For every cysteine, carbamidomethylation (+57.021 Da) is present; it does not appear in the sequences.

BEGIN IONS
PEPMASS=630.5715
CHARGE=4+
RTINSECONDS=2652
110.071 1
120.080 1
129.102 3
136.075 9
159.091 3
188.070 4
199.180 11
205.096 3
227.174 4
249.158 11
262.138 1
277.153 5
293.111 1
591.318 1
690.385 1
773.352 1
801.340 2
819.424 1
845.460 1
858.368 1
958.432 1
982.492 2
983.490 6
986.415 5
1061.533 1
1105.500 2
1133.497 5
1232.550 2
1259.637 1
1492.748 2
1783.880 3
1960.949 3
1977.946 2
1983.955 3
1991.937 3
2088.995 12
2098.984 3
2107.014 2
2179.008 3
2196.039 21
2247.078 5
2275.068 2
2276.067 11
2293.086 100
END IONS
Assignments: 205.10 is y1 | 845.46 is y6 | 1061.53 is y8 | 1492.75 is y12 | 1783.88 is y15 | 1983.96 is y17 | 2098.98 is y18 | 2196.04 is y19 | 2293.09 is y20 | 227.17 is b2 | 2179.01 is y19-NH3 | 2275.07 is y20-H2O | 2276.07 is y20-NH3 | 199.18 is a2 | 110.07 is Imm-H | 120.08 is Imm-F | 159.09 is Imm-W
Best hit: LLPPDAEGPHGQFVSEKRVEQW (90%)
Mods: none
Elemental formula: C114H171N31O34
Backbone bonds with an ion: 9 of 21
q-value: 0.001
Source protein: Carbonyl reductase [NADPH] 1 (CBR1, P16152)
Location: 256-277
Taxon: Homo sapiens
Observed mass: 2518.257 Da

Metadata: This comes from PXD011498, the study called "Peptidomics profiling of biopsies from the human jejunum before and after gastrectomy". Sample origin: Homo sapiens. The sample: material: jejunum biopsy tissue; extract: peptides, guanidine HCl homogenate, acetonitrile precipitation, HLB solid phase extraction, reduced and alkylated. No digest: the peptides were measured without adding a protease. Spectra from Q Exactive.